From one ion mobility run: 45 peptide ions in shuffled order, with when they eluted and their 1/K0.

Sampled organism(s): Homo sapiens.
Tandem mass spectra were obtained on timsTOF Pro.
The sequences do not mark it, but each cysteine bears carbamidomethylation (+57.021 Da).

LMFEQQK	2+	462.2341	32.0	0.807
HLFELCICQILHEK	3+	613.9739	74.6	0.895
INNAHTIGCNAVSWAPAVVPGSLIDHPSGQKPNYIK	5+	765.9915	66.9	1.012
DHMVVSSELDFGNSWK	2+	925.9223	66.4	1.120
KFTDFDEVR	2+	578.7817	38.4	0.916
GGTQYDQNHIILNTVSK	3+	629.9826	43.2	0.840
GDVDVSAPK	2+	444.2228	24.3	0.797
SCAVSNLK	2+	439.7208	18.0	0.815
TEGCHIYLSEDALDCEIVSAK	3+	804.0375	65.3	1.030
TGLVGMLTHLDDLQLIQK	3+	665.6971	93.4	0.917
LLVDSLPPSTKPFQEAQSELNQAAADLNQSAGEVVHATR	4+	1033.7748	98.6	1.132
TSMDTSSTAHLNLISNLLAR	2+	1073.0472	78.4	1.254
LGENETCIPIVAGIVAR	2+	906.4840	79.8	1.113
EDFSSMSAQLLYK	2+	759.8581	70.3	1.037
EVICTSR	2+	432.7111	18.5	0.783
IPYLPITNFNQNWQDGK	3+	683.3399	83.9	0.906
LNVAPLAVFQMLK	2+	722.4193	100.7	0.990
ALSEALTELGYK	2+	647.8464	63.0	0.993
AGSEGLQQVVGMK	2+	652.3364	46.9	0.943
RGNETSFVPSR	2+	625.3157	24.8	0.920
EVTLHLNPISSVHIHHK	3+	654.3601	41.4	0.905
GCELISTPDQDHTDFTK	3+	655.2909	46.6	0.902
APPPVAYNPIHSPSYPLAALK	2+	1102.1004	68.8	1.292
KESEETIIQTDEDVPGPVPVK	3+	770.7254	56.8	0.958
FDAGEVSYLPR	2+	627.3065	56.6	0.945
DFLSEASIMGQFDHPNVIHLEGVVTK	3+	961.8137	91.8	1.108
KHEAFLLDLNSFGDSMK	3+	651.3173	70.9	0.904
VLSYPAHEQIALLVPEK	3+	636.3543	66.1	0.880
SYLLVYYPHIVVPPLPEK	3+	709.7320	89.0	0.862
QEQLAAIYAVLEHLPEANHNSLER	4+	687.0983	87.9	0.929
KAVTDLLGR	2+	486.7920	36.7	0.861
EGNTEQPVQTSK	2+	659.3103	16.1	0.932
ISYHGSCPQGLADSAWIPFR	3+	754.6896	72.4	0.927
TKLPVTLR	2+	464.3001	34.7	0.845
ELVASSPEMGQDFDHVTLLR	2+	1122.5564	71.9	1.299
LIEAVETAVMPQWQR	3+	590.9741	74.6	0.902
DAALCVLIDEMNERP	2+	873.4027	89.4	1.096
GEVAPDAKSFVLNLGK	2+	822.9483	63.0	1.127
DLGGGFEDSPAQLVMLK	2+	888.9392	85.9	1.104
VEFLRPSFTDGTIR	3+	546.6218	60.8	0.832
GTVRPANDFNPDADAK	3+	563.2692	30.6	0.815
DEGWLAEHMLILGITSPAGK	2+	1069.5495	95.9	1.255
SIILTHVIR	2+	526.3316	44.4	0.908
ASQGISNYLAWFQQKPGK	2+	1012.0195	74.2	1.260
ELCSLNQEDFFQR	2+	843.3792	63.2	1.079